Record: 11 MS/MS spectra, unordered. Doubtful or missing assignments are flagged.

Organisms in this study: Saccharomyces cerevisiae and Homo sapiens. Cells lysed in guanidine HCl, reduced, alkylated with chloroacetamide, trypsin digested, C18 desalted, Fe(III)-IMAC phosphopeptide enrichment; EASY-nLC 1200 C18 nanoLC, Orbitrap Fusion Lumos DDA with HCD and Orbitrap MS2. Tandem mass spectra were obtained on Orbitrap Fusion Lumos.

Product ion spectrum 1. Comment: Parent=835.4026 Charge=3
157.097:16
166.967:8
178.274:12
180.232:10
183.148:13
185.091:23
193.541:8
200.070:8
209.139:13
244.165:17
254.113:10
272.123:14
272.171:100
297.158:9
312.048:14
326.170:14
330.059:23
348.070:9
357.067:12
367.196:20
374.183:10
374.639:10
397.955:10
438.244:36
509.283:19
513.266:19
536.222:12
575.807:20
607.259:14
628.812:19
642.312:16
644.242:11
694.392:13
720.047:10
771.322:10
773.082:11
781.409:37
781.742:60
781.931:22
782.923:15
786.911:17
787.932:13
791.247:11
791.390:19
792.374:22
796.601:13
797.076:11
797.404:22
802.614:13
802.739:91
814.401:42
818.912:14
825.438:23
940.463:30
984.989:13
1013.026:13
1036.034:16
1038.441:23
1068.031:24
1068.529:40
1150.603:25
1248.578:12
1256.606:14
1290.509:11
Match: SPSLQEKPIEM[Oxidation]PLDMGKAPS[Phospho]PR, 99%
Theoretical neutral mass: 2503.1852 Da
Bonds covered: 11 of 21
Peaks accounted for:
272.17	y2
802.74	prec-H3PO4+++
1068.53	b20-H3PO4++ M+1
438.24	y4-H3PO4
940.46	y9-H3PO4
1150.60	y11-H3PO4
1068.03	b20-H3PO4++
1038.44	y9
825.44	y8-H3PO4
185.09	b2
792.37	y7
575.81	y11-H3PO4++
367.20	b4-H2O
513.27	b5
628.81	b11++
509.28	y5-H3PO4
791.39	b14++
157.10	a2
642.31	b6
326.17	PLD internal
1256.61	b11
607.26	y5
818.91	y15-H3PO4++
272.12	b3
694.39	y7-H3PO4
984.99	b18++
1248.58	y11
536.22	y4
254.11	b3-H2O

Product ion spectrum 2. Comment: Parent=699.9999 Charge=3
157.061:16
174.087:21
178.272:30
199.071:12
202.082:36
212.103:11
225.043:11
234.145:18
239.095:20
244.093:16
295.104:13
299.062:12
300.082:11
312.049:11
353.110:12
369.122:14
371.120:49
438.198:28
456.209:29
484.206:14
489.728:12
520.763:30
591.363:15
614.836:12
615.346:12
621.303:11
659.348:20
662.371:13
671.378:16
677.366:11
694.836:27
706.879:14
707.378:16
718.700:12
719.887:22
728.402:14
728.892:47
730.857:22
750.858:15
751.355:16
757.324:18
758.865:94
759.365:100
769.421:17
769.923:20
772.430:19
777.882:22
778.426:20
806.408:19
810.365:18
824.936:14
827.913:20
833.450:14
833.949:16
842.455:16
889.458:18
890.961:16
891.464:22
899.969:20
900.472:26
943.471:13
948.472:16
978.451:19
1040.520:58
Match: NSDQVDLDVNKLTNVTS[Phospho]R, 50%; else NSDQVDLDVNKLT[Phospho]NVTSR, 25%; else NSDQVDLDVNKLTNVT[Phospho]SR, 25%
Positional isomers that this scan does not fully resolve.
Peaks accounted for for the leading candidate:
728.89	y13-H3PO4++
202.08	b2
900.47	y16-H3PO4++ M+1
891.46	y15++
777.88	y13++
174.09	a2
899.97	y16-H3PO4++
659.35	y6-H3PO4
778.43	y14-H3PO4++
772.43	y7-H3PO4
757.32	y6
842.46	y15-H3PO4++
671.38	y12-H3PO4++
943.47	y17-H3PO4++
614.84	y11-H3PO4++
615.35	y11-H3PO4++ M+1
300.08	b3-NH3

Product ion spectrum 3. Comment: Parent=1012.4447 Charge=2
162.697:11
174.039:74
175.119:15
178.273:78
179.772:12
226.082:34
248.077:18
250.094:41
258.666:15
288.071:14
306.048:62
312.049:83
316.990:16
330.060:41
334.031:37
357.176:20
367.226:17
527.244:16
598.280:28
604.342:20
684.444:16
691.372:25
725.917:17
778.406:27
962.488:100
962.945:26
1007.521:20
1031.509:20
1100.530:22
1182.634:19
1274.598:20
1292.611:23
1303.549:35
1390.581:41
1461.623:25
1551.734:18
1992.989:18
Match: TTTASTASSSS[Phospho]PSSSSQTIR, 95%
Theoretical neutral mass: 2022.8743 Da
Bonds covered: 8 of 19
Peaks accounted for:
962.49	y9
1390.58	y13
1303.55	y12
778.41	y7
691.37	y6
1461.62	y14
1292.61	y13-H3PO4
357.18	b4-H2O
604.34	y5
1031.51	y10-H3PO4
1551.73	y16-H3PO4
175.12	y1

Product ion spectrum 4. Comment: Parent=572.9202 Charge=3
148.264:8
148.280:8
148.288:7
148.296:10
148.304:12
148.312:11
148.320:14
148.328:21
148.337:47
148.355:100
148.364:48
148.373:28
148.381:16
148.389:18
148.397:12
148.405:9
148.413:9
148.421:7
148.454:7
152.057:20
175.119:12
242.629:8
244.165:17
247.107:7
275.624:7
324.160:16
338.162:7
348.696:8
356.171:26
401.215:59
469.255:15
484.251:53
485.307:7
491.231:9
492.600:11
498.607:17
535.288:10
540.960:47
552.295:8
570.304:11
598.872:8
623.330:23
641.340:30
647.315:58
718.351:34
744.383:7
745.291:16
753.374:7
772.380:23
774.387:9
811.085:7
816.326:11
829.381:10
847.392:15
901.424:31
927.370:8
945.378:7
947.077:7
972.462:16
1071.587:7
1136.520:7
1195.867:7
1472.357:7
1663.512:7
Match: AFHITAMEAYT[Phospho]PER, 99%
Theoretical neutral mass: 1715.7379 Da
Bonds covered: 9 of 13
Peaks accounted for:
401.22	y3
647.32	y5-H3PO4
484.25	y4-H3PO4
718.35	y6-H3PO4
901.42	b8
641.34	b6
356.17	b3
772.38	b7
623.33	b6-H2O
972.46	b9
324.16	y5-H3PO4++
745.29	y5
469.26	b4
847.39	y7-H3PO4
175.12	y1
816.33	y6
570.30	b5
242.63	y4-H3PO4++
552.30	b5-H2O
338.16	b3-H2O
945.38	y7
744.38	a7

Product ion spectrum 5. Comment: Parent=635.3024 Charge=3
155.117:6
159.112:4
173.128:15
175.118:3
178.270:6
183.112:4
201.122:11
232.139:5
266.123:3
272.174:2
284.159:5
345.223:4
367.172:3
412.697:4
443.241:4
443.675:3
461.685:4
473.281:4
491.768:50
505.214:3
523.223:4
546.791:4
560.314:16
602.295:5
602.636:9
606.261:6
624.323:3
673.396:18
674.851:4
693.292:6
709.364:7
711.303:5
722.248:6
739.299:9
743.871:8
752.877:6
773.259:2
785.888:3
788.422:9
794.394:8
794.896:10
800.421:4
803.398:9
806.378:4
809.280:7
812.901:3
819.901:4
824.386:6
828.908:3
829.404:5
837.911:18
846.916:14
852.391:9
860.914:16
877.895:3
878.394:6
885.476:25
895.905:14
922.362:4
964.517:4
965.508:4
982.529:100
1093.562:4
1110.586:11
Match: LSTSS[Phospho]THQPPDLSQIGR, 80%; else LSTS[Phospho]STHQPPDLSQIGR, 10%; else LSTSST[Phospho]HQPPDLSQIGR, 5%
Positional isomers that this scan does not fully resolve.
Peaks accounted for for the leading candidate:
982.53	y9
491.77	y9++
885.48	y8
673.40	y6
560.31	y5
173.13	a2
846.92	y16-H3PO4++
895.91	y16++
201.12	b2
1110.59	y10
602.64	prec-H3PO4+++
788.42	y7
852.39	y15++
803.40	y15-H3PO4++
709.36	y13-H3PO4++
752.88	y14-H3PO4++
824.39	b8-H3PO4
284.16	b3-H2O
232.14	y2
922.36	b8
345.22	y3
473.28	y4
183.11	b2-H2O
443.24	y8++
461.69	b8++
1093.56	y10-NH3
546.79	y10-H2O++
965.51	y9-NH3
964.52	y9-H2O
412.70	b8-H3PO4++
674.85	y12++
624.32	y11++
367.17	THQ internal
266.12	HQ internal
175.12	y1

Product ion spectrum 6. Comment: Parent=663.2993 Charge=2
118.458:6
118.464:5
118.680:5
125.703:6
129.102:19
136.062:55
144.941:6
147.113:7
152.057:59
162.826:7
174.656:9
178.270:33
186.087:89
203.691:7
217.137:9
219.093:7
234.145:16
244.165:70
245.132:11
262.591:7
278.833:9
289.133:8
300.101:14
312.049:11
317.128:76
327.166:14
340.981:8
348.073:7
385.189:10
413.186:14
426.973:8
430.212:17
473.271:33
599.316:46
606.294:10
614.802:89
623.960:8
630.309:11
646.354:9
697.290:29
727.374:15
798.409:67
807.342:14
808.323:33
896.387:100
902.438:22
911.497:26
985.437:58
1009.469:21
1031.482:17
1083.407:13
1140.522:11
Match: ANMLAQGS[Phospho]PAASK, 99%
Theoretical neutral mass: 1324.5847 Da
Bonds covered: 7 of 12
Peaks accounted for:
896.39	y9
186.09	b2
317.13	b3
798.41	y9-H3PO4
599.32	y7-H3PO4
808.32	y8-NH3
473.27	y5
697.29	y7
911.50	y10-H3PO4
1009.47	y10
129.10	y1-H2O
430.21	b4
234.15	y2
727.37	y8-H3PO4
807.34	y8-H2O
327.17	PAAS internal
300.10	b3-NH3
245.13	ML internal
1140.52	y11
217.14	ML-CO internal
289.13	a3
147.11	y1

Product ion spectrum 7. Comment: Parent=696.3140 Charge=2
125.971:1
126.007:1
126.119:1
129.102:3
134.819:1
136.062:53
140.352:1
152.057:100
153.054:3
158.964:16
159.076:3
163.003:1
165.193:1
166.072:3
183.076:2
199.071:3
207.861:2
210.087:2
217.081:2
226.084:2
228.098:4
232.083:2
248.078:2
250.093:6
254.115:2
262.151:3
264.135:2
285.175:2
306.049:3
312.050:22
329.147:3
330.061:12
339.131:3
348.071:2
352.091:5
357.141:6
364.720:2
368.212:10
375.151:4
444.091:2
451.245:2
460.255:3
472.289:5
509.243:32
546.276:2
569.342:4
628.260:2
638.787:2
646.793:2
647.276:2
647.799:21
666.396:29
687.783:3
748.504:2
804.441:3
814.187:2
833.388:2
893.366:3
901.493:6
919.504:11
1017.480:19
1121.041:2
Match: ASSEPSS[Phospho]PPPISR, 98%
Theoretical neutral mass: 1390.6130 Da
Bonds covered: 7 of 12
Peaks accounted for:
509.24	y9++
666.40	y6
1017.48	y9
919.50	y9-H3PO4
368.21	y7-H3PO4++
357.14	b4-H2O
472.29	y4
352.09	PSS[Phospho] internal
569.34	y5
228.10	b3-H2O
375.15	b4
159.08	b2
460.26	y9-H3PO4++
262.15	y2
628.26	b7-H3PO4
833.39	y7

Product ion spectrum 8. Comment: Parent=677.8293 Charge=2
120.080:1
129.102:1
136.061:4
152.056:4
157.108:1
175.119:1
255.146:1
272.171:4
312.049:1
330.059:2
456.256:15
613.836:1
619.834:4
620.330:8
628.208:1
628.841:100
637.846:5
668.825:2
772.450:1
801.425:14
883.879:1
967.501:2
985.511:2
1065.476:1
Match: unknown

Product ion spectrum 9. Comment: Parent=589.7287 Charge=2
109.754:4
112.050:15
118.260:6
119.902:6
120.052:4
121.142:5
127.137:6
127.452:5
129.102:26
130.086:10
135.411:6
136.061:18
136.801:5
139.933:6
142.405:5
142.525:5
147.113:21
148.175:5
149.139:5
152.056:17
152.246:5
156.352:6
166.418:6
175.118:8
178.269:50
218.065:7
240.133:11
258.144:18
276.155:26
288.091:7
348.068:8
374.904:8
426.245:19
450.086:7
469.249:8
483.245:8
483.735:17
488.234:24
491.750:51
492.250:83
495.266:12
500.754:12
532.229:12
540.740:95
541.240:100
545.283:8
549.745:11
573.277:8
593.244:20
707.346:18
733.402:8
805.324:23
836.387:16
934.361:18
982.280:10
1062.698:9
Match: S[Phospho]RSIS[Phospho]PDEK, 80%; else SRS[Phospho]IS[Phospho]PDEK, 15%
Positional isomers that this scan does not fully resolve.
Peaks accounted for for the leading candidate:
541.24	prec-H3PO4++ M+1
540.74	prec-H3PO4++
129.10	y1-H2O
276.16	y2
488.23	y4
805.32	b7-H3PO4
147.11	y1
593.24	b5-H3PO4
426.25	b4-H3PO4
258.14	y2-H2O
934.36	b8-H3PO4
130.09	y1-NH3

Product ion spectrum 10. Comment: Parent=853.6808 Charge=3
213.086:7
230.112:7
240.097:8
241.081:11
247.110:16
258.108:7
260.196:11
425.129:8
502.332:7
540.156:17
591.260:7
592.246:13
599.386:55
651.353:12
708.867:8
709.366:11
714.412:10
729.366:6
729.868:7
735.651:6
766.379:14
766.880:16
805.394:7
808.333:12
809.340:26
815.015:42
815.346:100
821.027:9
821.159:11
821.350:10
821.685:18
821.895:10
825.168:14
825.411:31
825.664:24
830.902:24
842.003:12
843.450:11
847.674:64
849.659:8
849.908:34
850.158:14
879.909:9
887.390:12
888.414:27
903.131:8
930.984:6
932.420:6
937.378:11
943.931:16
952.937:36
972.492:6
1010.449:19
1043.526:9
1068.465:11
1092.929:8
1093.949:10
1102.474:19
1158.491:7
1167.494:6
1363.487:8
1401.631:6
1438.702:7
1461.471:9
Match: none found

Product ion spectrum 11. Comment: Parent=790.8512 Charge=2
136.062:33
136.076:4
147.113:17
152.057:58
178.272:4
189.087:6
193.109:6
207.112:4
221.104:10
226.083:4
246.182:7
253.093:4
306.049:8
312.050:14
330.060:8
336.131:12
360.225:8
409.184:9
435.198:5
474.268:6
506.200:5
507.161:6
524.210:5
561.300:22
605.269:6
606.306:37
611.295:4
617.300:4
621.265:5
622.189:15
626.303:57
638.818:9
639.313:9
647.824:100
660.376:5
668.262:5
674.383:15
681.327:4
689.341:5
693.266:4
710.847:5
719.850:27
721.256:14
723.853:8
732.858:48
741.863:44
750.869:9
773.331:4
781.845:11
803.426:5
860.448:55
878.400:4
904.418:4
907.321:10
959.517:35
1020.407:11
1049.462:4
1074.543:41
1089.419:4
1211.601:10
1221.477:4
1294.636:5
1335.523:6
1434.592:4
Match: STT[Phospho]HDVGEISNNVK, 95%
Theoretical neutral mass: 1579.6879 Da
Bonds covered: 12 of 13
Peaks accounted for:
647.82	y12-H3PO4++
860.45	y8
741.86	prec-H3PO4++
1074.54	y10
606.31	y11++
959.52	y9
561.30	y5
147.11	y1
622.19	b5
674.38	y6
721.26	b6
781.85	prec-H2O++
1020.41	b9
1211.60	y11
907.32	b8
409.18	b4-H3PO4
360.23	y3
246.18	y2
1335.52	b12
474.27	y4
189.09	b2
507.16	b4
524.21	b5-H3PO4
803.43	y7
668.26	b12++
1294.64	y12-H3PO4
253.09	HD internal
1089.42	b10-H2O
1434.59	b13
1221.48	b11
693.27	a6